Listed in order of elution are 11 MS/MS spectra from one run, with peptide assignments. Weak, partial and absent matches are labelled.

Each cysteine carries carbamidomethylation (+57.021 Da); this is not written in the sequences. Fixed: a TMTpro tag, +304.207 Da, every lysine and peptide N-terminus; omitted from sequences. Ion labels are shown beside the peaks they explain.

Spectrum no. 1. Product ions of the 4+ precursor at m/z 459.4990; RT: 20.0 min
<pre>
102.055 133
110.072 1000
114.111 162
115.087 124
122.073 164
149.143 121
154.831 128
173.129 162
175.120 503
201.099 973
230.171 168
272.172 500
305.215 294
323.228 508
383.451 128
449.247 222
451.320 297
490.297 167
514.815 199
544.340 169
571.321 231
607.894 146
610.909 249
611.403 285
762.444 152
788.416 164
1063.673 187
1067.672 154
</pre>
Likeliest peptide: no peptide assigned

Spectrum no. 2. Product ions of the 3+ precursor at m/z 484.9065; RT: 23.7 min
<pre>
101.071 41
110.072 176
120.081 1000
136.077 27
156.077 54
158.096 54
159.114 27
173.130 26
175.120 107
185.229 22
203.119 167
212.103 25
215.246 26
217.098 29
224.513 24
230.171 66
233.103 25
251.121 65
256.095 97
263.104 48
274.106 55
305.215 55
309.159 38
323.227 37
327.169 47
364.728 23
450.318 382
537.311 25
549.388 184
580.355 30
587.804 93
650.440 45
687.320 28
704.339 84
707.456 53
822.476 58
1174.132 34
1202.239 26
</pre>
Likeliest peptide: unknown

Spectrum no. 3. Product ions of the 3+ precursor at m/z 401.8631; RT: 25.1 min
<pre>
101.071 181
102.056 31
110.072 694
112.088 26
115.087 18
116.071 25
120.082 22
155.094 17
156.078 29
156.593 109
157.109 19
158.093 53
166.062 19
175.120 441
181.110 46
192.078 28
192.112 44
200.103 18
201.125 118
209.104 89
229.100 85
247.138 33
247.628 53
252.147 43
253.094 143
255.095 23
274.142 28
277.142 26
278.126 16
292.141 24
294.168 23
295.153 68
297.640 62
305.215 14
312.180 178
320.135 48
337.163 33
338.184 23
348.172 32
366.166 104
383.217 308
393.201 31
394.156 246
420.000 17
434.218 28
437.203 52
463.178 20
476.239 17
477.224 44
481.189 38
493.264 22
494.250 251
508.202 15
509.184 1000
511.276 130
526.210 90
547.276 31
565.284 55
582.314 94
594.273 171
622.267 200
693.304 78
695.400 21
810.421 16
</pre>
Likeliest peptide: unassigned

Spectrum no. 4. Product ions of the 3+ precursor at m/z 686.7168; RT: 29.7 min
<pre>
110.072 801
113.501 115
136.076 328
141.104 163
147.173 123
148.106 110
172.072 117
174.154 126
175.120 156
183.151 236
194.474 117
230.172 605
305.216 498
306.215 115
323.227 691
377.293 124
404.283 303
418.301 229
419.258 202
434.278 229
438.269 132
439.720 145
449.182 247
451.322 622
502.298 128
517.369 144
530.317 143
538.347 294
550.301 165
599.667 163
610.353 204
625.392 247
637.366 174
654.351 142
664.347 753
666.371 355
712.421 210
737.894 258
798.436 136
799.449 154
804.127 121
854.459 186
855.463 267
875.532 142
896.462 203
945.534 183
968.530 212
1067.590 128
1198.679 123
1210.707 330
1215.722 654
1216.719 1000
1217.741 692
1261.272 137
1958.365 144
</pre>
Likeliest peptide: no reliable match

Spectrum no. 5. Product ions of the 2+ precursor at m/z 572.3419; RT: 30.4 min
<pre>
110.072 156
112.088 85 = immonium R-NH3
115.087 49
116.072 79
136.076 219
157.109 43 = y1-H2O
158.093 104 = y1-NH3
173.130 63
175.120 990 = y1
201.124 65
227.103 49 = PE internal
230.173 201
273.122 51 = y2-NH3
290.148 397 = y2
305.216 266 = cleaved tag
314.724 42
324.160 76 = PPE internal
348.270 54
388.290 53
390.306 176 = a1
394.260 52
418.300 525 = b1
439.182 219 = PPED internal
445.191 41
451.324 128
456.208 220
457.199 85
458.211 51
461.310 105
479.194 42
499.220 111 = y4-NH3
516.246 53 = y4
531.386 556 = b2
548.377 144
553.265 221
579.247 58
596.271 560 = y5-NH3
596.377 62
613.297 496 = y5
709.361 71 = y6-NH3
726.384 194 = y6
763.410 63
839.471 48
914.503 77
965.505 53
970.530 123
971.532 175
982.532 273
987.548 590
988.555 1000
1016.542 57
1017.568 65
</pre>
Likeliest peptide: ILPPEDR (confidence 85%)

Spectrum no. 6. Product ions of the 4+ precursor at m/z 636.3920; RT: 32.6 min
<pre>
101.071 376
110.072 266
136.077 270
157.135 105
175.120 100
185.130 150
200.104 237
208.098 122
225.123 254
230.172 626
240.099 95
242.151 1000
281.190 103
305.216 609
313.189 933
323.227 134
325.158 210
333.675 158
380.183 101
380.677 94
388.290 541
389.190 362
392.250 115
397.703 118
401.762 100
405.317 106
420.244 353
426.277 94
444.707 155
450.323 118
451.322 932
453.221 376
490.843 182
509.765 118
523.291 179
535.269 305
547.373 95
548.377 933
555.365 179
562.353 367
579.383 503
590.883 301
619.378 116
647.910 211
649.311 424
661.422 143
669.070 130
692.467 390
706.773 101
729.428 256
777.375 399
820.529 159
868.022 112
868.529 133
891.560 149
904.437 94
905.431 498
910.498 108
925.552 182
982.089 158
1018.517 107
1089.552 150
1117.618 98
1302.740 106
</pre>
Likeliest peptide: unidentified

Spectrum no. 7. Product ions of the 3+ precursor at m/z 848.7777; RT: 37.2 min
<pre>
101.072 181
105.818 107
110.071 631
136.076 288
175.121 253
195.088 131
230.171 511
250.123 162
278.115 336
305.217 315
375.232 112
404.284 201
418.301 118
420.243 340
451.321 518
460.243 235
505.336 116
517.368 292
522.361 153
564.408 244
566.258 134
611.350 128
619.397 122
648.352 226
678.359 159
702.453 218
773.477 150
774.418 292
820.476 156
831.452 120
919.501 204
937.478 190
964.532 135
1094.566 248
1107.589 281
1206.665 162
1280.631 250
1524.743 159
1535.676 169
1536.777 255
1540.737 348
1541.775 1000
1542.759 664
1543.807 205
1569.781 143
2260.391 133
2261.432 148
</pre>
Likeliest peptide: no reliable match

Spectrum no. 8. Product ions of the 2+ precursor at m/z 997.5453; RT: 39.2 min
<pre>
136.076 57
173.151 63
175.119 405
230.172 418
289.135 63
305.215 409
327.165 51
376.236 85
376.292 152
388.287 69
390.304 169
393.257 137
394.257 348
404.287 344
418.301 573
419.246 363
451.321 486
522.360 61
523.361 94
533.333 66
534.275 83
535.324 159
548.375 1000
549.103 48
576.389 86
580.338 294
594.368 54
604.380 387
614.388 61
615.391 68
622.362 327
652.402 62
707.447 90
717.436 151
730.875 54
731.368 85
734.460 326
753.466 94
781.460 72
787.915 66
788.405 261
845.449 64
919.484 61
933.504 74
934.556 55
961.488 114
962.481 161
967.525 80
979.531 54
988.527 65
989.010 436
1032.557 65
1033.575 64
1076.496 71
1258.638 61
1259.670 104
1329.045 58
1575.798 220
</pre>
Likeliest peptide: no peptide assigned

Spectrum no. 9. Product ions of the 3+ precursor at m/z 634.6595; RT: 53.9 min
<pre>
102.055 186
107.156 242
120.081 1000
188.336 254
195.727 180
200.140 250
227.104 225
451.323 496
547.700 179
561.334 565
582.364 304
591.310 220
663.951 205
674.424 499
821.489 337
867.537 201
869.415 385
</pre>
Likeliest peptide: unknown

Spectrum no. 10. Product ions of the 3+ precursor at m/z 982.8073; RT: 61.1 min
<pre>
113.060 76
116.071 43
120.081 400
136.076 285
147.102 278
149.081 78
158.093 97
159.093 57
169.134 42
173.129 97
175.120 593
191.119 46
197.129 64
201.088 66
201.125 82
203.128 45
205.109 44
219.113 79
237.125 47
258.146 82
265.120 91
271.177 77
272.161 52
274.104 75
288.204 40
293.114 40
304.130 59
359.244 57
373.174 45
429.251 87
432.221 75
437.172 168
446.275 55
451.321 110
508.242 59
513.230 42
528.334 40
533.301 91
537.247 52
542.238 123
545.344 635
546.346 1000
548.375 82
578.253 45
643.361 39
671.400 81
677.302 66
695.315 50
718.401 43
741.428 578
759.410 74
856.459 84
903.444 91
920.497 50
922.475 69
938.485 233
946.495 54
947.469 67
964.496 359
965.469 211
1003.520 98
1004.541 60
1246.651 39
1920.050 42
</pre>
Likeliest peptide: no peptide assigned

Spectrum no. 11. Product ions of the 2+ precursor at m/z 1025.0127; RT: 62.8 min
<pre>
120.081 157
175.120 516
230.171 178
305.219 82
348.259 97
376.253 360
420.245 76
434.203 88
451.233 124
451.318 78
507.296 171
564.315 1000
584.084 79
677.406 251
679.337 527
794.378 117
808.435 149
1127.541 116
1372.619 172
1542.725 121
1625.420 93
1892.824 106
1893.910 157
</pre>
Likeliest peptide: not identified

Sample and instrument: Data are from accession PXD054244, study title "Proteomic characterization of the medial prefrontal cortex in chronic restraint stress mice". The sample under study is from Mus musculus. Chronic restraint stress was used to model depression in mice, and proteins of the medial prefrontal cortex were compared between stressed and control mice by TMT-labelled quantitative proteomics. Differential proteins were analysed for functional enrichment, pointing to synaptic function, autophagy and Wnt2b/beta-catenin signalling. Conditions of this sample: material: medial prefrontal cortex. Proteins were subjected to digestion with trypsin. Acquired on Orbitrap Fusion Lumos.